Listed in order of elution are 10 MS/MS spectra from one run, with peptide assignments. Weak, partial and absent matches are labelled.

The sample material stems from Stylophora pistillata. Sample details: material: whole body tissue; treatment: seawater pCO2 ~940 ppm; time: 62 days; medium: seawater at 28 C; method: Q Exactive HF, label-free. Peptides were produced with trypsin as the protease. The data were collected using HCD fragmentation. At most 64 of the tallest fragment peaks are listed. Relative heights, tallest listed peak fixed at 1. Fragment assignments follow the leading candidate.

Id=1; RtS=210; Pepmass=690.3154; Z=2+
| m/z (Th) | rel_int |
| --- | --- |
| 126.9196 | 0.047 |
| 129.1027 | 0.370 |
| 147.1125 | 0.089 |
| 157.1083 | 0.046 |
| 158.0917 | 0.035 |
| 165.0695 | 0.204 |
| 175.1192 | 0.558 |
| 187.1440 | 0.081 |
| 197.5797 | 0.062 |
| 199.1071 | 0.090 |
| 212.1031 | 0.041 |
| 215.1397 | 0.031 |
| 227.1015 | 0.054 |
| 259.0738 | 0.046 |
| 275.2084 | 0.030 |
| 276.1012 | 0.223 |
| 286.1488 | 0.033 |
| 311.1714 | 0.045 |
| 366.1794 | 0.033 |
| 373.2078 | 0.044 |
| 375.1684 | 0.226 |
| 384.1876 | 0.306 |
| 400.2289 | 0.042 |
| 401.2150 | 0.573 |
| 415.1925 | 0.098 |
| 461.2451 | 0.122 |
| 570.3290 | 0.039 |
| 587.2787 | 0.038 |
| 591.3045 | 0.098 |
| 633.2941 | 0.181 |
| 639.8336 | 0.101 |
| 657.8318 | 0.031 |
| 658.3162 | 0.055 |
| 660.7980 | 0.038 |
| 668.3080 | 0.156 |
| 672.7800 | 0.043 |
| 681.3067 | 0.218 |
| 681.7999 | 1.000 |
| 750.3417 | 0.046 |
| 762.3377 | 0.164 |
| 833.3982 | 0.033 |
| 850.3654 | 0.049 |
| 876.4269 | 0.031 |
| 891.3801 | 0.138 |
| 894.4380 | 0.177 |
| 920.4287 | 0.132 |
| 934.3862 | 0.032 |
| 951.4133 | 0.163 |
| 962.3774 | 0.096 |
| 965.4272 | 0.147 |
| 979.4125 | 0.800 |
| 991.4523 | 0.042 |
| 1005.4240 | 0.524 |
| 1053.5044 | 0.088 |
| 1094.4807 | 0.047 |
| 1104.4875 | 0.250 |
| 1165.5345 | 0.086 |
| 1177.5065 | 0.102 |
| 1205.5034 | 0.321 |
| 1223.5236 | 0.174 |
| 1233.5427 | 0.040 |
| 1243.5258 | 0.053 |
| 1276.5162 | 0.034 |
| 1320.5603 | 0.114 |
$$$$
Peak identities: y1 = 175.1192; y3 = 401.2150; y5 = 587.2787; y6 = 750.3417; y8 = 965.4272; y9 = 1094.4807; y10 = 1223.5236; b2 = 286.1488; b3 = 415.1925; b7 = 850.3654; b8 = 979.4125; b10 = 1205.5034; y1-H2O = 157.1083; y1-NH3 = 158.0917; y3-NH3 = 384.1876; b8-NH3 = 962.3774; a8 = 951.4133; a10 = 1177.5065; p-H2O^2+ = 681.3067; p-NH3^2+ = 681.7999; int. EP-CO = 199.1071; int. EP = 227.1015
Plausible peptides:
1) REETNYGEPER | 99%

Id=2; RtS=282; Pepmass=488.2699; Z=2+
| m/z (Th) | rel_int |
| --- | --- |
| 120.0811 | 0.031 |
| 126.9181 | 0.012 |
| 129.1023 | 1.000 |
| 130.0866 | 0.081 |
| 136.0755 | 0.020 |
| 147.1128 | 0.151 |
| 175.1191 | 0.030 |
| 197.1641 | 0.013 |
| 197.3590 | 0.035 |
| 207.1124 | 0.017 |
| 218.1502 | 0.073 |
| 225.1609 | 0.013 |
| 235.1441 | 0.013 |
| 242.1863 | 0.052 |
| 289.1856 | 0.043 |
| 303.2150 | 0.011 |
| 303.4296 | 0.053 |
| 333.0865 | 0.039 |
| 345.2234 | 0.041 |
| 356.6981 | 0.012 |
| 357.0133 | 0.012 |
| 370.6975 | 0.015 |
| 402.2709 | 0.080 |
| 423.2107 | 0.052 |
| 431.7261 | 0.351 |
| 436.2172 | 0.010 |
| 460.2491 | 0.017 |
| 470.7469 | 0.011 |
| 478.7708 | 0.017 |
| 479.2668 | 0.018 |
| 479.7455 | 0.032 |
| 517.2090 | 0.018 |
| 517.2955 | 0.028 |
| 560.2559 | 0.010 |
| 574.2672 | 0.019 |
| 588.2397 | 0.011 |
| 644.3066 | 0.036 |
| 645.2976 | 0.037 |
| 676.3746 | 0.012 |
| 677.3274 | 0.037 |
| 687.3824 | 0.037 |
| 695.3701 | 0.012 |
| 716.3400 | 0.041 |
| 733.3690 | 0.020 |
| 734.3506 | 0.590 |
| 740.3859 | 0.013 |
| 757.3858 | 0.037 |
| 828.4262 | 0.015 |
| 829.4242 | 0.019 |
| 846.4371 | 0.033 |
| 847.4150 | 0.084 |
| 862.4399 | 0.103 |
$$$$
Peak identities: y1 = 147.1128; y2 = 218.1502; y3 = 289.1856; y4 = 402.2709; y5 = 517.2955; y6 = 677.3274; y7 = 734.3506; y8 = 862.4399; y8^2+ = 431.7261; b2 = 242.1863; b5 = 574.2672; b8 = 829.4242; y1-H2O = 129.1023; y1-NH3 = 130.0866; y7-H2O = 716.3400; y8-NH3^2+ = 423.2107; b2-NH3 = 225.1609; p-H2O^2+ = 479.2668; int. GC[+57.0215]D = 333.0865
Plausible peptides:
1) IKGC[+57.0215]DIAAK | 99%

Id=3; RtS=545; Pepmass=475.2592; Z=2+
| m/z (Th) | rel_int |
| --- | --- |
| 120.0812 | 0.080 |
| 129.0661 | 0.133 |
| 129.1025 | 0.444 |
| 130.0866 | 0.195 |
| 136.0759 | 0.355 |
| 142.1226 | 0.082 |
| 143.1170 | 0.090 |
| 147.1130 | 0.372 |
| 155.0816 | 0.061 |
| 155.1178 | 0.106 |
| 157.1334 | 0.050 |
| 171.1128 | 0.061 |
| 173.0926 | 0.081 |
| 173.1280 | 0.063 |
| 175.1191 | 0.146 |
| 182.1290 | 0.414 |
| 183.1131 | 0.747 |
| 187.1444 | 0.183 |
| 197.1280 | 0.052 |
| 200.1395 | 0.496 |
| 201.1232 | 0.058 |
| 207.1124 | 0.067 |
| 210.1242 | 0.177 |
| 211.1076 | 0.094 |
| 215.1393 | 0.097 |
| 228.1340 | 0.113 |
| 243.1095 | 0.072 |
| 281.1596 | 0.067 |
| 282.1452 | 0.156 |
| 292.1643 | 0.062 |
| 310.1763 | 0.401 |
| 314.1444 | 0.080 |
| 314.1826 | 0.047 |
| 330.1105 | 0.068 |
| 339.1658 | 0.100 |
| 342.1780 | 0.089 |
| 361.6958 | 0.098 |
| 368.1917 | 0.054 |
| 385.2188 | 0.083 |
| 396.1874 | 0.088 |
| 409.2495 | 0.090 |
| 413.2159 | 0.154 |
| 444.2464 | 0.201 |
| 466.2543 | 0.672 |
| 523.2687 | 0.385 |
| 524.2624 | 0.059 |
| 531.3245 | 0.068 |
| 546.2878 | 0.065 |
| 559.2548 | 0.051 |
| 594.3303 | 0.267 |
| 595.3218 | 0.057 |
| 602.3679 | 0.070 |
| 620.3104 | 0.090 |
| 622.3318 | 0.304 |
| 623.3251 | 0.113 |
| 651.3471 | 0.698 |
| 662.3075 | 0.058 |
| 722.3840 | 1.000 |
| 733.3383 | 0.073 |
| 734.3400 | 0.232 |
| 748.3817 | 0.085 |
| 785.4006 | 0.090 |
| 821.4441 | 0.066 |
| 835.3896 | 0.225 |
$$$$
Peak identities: y1 = 147.1130; y2 = 310.1763; y3 = 409.2495; y5 = 594.3303; y6 = 651.3471; y7 = 722.3840; y7^2+ = 361.6958; b2 = 228.1340; y1-H2O = 129.1025; y1-NH3 = 130.0866; y2-H2O = 292.1643; b2-H2O = 210.1242; b2-NH3 = 211.1076; b3-H2O = 281.1596; b3-NH3 = 282.1452; b4-NH3 = 339.1658; b6-H2O = 523.2687; b7-H2O = 622.3318; b8-H2O = 785.4006; a2 = 200.1395; p-H2O^2+ = 466.2543; int. AG = 129.0661; int. VA-CO = 143.1170; int. VA = 171.1128; int. GAN = 243.1095; int. AGAN = 314.1444; int. GANV = 342.1780; Imm-Y = 136.0759
Plausible peptides:
1) QVAGANVYK | 99%

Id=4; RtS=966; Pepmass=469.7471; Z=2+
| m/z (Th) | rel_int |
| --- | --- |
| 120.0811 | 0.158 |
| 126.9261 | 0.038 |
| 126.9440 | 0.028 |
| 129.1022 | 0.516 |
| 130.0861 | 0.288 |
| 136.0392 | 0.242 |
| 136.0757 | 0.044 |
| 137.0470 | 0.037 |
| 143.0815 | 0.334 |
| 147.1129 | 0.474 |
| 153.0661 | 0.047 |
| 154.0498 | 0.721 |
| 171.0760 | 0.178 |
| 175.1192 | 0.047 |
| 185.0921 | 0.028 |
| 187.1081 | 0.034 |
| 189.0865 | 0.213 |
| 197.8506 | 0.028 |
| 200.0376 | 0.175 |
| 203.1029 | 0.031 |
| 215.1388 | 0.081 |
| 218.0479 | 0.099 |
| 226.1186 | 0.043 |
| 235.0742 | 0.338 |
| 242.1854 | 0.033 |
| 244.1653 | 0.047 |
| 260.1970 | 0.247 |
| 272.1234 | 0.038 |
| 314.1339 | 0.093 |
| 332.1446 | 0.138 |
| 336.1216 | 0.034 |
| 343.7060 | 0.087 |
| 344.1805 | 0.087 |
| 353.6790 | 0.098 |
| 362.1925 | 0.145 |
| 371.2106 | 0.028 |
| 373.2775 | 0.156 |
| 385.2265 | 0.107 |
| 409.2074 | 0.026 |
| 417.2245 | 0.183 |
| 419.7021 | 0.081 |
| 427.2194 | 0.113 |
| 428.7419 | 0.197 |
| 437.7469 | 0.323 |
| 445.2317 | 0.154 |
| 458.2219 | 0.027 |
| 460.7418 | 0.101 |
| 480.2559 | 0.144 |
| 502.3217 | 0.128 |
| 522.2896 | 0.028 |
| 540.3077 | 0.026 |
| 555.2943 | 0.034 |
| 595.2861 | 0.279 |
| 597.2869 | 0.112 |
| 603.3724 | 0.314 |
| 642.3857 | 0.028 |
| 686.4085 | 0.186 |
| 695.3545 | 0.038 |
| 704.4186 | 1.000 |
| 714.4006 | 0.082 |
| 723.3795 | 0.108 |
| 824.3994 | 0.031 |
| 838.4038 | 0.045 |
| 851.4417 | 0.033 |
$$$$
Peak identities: y1 = 147.1129; y2 = 260.1970; y3 = 373.2775; y4 = 502.3217; y5 = 603.3724; y6 = 704.4186; y7 = 851.4417; b2 = 235.0742; b3 = 336.1216; y1-H2O = 129.1022; y1-NH3 = 130.0861; y2-H2O = 242.1854; y6-H2O = 686.4085; y6-H2O^2+ = 343.7060; y7-H2O^2+ = 417.2245; b2-CH4SO = 171.0760; b3-CH4SO = 272.1234; p-CH4SO^2+ = 437.7469; p-H2O^2+ = 460.7418; int. TTE-H2O = 314.1339; int. TTE = 332.1446; int. TEL = 344.1805; int. TTEL = 445.2317
Plausible peptides:
1) SM[+15.9949]TTELLK | 99%

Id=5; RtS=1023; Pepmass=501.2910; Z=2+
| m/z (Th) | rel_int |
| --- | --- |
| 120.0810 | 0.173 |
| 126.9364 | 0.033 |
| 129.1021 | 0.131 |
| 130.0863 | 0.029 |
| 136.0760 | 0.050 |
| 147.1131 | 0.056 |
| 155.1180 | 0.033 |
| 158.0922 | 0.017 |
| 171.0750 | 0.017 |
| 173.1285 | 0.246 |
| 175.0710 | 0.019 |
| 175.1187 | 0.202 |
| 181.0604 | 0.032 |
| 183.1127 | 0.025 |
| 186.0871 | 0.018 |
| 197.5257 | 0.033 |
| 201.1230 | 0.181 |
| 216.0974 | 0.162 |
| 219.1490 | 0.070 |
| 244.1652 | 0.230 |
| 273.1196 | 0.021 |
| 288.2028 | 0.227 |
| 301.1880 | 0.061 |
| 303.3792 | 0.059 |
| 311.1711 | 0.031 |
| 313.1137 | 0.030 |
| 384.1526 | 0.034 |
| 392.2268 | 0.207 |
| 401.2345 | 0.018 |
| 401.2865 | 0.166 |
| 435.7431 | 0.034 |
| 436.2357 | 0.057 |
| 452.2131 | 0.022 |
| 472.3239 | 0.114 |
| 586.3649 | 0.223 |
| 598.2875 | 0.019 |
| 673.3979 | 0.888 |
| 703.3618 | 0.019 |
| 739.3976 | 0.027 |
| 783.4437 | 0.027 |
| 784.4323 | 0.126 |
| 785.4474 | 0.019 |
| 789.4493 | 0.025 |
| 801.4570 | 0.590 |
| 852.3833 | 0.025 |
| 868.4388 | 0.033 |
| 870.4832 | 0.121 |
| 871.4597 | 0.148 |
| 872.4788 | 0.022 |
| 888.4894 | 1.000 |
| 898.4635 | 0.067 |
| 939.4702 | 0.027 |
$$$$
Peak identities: y1 = 175.1187; y2 = 288.2028; y3 = 401.2865; y4 = 472.3239; y5 = 586.3649; y6 = 673.3979; y7 = 801.4570; y7^2+ = 401.2345; y8 = 888.4894; b2 = 201.1230; y1-NH3 = 158.0922; y7-H2O = 783.4437; y7-NH3 = 784.4323; y7-H2O^2+ = 392.2268; y8-H2O = 870.4832; y8-NH3 = 871.4597; y8-H2O^2+ = 435.7431; y8-NH3^2+ = 436.2357; b2-H2O = 183.1127; b3-H2O = 311.1711; a2 = 173.1285; a3 = 301.1880; int. NA = 186.0871; int. SQ = 216.0974; int. SNA = 273.1196
Plausible peptides:
1) ISQSNAILR | 99%

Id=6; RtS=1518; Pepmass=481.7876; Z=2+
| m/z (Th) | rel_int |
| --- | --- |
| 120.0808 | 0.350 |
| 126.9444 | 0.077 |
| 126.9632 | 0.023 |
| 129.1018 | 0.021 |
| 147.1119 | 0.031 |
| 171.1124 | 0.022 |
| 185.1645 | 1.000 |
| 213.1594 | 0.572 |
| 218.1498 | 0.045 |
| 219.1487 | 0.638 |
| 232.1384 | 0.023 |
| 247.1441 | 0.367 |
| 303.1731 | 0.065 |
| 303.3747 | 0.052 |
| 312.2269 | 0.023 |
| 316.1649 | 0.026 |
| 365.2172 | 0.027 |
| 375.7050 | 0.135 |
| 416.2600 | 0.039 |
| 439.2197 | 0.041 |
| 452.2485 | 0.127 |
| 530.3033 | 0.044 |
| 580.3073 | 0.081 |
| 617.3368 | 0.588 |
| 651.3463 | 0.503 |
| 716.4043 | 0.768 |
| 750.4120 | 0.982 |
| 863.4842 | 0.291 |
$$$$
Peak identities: y1 = 147.1119; y2 = 218.1498; y3 = 365.2172; y4 = 452.2485; y5 = 580.3073; y6 = 651.3463; y7 = 750.4120; y7^2+ = 375.7050; b2 = 213.1594; b3 = 312.2269; y1-H2O = 129.1018; a2 = 185.1645; int. VA = 171.1124; Imm-F = 120.0808
Plausible peptides:
1) VLVAQSFAK | 99%
Another precursor seems to contribute: VFVSNIAGR (2+), giving y2 = 232.1384; b2 = 247.1441; y4 = 416.2600; y5 = 530.3033; y6 = 617.3368; y7 = 716.4043

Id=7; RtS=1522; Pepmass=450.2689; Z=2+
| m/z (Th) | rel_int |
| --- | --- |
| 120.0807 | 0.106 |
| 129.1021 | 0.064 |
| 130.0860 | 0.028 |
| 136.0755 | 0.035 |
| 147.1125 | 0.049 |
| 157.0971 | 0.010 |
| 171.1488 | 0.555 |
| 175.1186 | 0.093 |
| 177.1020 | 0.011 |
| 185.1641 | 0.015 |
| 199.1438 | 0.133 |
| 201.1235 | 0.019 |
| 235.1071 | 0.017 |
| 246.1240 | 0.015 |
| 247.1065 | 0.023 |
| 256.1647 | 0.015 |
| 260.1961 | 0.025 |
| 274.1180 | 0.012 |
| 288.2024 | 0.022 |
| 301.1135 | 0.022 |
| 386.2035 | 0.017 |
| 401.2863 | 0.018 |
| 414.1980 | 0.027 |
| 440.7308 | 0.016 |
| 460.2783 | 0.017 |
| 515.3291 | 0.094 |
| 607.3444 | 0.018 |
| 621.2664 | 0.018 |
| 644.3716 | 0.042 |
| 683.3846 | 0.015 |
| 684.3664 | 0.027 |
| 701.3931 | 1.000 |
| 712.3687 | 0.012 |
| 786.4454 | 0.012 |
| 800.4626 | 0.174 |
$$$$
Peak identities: y1 = 175.1186; y2 = 288.2024; y3 = 401.2863; y4 = 515.3291; y5 = 644.3716; y6 = 701.3931; y7 = 800.4626; b2 = 199.1438; b3 = 256.1647; y6-H2O = 683.3846; y6-NH3 = 684.3664; a2 = 171.1488; int. VG-CO = 129.1021; int. VG = 157.0971; int. GEN = 301.1135; int. GENL = 414.1980
Plausible peptides:
1) VVGENLIR | 99%

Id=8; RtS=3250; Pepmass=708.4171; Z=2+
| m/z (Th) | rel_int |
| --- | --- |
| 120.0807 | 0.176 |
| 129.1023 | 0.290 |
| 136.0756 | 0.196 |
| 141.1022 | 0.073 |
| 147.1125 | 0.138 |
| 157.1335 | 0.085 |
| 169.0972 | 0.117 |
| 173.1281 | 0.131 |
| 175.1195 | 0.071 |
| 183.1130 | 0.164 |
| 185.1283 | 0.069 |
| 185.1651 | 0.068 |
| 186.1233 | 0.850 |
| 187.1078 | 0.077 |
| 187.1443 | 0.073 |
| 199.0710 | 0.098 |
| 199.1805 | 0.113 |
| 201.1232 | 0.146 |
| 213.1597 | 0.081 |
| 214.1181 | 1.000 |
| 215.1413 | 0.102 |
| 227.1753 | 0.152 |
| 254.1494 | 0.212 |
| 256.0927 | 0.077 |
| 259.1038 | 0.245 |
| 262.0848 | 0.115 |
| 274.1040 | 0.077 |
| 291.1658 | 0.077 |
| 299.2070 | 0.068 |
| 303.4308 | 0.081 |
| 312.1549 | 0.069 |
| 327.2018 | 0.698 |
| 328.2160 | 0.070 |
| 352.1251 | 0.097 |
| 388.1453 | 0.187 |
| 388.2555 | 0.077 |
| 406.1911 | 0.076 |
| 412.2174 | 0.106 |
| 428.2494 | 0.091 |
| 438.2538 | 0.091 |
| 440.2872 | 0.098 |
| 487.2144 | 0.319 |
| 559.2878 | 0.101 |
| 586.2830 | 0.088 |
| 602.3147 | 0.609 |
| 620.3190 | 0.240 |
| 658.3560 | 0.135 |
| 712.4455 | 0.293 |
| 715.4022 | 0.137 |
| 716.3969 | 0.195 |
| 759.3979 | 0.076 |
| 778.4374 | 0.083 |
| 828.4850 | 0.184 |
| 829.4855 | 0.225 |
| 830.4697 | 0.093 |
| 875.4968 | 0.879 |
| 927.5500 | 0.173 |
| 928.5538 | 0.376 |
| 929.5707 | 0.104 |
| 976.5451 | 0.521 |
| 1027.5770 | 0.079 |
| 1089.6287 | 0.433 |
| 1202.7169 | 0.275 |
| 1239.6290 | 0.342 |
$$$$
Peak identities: y1 = 147.1125; y4 = 388.2555; y8 = 778.4374; y9 = 875.4968; y9^2+ = 438.2538; y10 = 976.5451; y11 = 1089.6287; y12 = 1202.7169; b2 = 214.1181; b3 = 327.2018; b4 = 440.2872; y1-H2O = 129.1023; y2-NH3 = 201.1232; a2 = 186.1233; a3 = 299.2070; int. LA-CO = 157.1335; int. LA = 185.1283; int. VI-CO = 185.1651; int. II-CO = 199.1805; int. VI = 213.1597; int. II = 227.1753; int. PGYGLA = 559.2878; Imm-Y = 136.0756
Plausible peptides:
1) NVIITPGYGLAVAK | 99%

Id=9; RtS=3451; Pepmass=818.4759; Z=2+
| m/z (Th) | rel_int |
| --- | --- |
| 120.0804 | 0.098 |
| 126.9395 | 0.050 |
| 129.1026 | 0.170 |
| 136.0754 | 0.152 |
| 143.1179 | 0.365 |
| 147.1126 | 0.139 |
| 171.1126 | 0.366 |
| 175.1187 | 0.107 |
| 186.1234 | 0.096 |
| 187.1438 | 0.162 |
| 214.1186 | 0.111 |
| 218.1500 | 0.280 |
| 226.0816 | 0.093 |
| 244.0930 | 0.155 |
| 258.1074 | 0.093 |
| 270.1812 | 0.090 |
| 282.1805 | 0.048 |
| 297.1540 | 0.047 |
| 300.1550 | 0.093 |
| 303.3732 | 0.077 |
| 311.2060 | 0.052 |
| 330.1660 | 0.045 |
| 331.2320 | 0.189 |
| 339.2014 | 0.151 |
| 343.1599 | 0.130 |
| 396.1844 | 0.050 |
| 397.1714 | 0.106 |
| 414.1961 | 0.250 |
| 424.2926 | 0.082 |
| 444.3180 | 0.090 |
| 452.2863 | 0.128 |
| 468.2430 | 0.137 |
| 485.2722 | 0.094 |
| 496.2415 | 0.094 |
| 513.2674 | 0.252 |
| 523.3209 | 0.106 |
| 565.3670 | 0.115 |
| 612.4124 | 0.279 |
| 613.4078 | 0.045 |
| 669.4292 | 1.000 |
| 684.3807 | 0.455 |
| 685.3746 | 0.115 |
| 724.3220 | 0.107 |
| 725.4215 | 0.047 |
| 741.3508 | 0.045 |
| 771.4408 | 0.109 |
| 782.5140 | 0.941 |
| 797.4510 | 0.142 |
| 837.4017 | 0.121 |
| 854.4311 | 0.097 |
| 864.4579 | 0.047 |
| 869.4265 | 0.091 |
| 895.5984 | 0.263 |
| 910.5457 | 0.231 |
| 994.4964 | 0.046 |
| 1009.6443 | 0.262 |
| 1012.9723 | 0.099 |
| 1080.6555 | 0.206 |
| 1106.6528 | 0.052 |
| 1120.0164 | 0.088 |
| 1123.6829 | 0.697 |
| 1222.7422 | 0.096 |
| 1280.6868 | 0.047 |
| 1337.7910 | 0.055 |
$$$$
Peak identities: y1 = 147.1126; y2 = 218.1500; y3 = 331.2320; y4 = 444.3180; y6 = 612.4124; y7 = 669.4292; y8 = 782.5140; y9 = 895.5984; y10 = 1009.6443; y11 = 1123.6829; y12 = 1222.7422; b2 = 171.1126; b3 = 300.1550; b4 = 414.1961; b5 = 513.2674; b7 = 741.3508; b8 = 854.4311; y1-H2O = 129.1026; y11-NH3 = 1106.6528; b4-H2O = 396.1844; b4-NH3 = 397.1714; b5-NH3 = 496.2415; b7-NH3 = 724.3220; b8-NH3 = 837.4017; a2 = 143.1179; a5 = 485.2722; int. NV-CO = 186.1234; int. NV = 214.1186; int. EN-H2O = 226.0816; int. EN = 244.0930; int. PAL = 282.1805; int. IGPA = 339.2014; int. VEN = 343.1599
Plausible peptides:
1) AVENVNNIIGPALIAK | 99%

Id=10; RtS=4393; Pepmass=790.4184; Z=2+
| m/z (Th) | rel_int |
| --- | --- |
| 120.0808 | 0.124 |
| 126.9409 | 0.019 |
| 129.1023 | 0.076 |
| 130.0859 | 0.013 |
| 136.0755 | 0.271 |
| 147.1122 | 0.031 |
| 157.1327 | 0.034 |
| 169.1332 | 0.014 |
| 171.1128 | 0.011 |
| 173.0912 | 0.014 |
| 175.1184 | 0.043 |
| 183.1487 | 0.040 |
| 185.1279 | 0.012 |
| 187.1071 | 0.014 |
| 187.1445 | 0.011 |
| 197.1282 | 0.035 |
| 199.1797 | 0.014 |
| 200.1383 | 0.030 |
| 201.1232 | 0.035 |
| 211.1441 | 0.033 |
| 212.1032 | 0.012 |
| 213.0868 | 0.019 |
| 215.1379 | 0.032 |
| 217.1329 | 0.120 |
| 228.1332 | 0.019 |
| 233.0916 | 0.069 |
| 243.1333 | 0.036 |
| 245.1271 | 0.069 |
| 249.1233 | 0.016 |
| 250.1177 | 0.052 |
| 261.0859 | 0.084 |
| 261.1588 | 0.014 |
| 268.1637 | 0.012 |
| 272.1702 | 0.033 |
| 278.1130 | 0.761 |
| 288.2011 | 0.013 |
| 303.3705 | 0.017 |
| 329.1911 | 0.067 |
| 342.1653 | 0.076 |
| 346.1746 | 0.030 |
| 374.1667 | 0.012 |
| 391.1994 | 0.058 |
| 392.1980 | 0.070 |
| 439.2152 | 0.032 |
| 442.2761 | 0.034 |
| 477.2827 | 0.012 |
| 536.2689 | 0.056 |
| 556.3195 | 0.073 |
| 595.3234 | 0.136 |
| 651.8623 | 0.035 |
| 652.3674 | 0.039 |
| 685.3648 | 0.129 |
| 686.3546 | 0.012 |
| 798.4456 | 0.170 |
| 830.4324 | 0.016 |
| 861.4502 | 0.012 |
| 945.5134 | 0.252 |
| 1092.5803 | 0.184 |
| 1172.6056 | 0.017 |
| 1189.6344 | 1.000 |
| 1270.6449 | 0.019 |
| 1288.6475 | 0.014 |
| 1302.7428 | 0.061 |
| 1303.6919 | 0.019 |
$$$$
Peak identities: y1 = 175.1184; y2 = 272.1702; y3 = 329.1911; y4 = 442.2761; y5 = 556.3195; y6 = 685.3648; y7 = 798.4456; y8 = 945.5134; y9 = 1092.5803; y10 = 1189.6344; y10^2+ = 595.3234; y11^2+ = 651.8623; b2 = 278.1130; b3 = 391.1994; y10-NH3 = 1172.6056; b2-NH3 = 261.0859; b3-NH3 = 374.1667; a2 = 250.1177; int. LG = 171.1128; int. LP-CO = 183.1487; int. NL-CO = 200.1383; int. LP = 211.1441; int. LE-CO = 215.1379; int. PF-CO = 217.1329; int. NL = 228.1332; int. LE = 243.1333; int. PF = 245.1271; int. FL = 261.1588; int. LGP = 268.1637; int. PFF = 392.1980; Imm-F = 120.0808; Imm-Y = 136.0755; y11^2+ isotope = 652.3674
Plausible peptides:
1) YNLPFFLENLGPR | 70%
2) YNIPFFLENLGPR | 30%
I/L variants: identical fragment masses.